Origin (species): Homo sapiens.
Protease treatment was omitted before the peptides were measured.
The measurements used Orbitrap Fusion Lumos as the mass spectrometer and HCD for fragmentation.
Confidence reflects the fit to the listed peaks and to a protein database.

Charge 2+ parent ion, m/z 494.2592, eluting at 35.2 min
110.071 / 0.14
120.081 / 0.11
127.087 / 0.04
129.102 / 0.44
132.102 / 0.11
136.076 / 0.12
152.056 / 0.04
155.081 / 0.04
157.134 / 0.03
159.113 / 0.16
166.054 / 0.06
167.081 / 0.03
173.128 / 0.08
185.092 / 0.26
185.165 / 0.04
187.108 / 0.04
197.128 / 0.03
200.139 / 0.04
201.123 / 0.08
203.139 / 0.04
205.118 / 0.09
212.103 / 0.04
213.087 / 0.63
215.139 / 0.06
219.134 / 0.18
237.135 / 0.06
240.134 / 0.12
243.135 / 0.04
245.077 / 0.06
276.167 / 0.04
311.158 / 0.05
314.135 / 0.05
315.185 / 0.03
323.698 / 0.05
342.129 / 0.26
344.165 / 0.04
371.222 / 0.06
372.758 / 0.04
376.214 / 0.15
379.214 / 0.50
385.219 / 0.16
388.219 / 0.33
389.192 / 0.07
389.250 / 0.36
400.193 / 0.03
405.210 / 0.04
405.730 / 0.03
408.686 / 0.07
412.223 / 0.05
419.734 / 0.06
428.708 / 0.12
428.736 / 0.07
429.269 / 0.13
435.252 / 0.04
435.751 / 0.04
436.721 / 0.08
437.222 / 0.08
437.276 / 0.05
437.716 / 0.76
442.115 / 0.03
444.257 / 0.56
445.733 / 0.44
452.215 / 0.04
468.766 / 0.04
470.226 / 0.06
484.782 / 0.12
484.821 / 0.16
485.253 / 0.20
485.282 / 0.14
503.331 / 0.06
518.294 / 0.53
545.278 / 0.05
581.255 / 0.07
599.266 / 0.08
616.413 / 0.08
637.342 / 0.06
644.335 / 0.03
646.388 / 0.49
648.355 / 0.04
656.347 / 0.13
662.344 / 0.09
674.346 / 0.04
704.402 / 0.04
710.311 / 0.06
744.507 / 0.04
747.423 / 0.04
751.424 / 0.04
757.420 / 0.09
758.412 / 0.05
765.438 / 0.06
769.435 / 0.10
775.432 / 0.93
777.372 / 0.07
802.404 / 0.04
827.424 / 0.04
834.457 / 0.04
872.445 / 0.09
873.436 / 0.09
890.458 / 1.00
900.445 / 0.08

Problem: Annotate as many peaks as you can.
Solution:
- y1, 132.102
- y3, 389.250
- y4, 518.294
- y5, 646.388
- y5^2, 323.698
- y6, 775.432
- y6^2, 388.219
- y7, 890.458
- y7^2, 445.733
- b2, 213.087
- b3, 342.129
- b4, 470.226
- b5, 599.266
- b7^2, 428.708
- y5-17^2, 315.185
- y6-18, 757.420
- y6-18^2, 379.214
- y7-18, 872.445
- y7-17, 873.436
- y7-17^2, 437.222
- b4-18, 452.215
- b5-18, 581.255
- a2, 185.092
- a3, 314.135
- parent-18^2, 485.253
- int. DE, 245.077

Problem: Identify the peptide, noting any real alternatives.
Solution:
* PDEKETRL (confidence 99%)

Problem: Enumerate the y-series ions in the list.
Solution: y1, y3, y4, y5, y6 and y7.

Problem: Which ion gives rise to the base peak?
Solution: It is y7 at m/z 890.458: the last 7 residues (DEKETRL), charge 1+.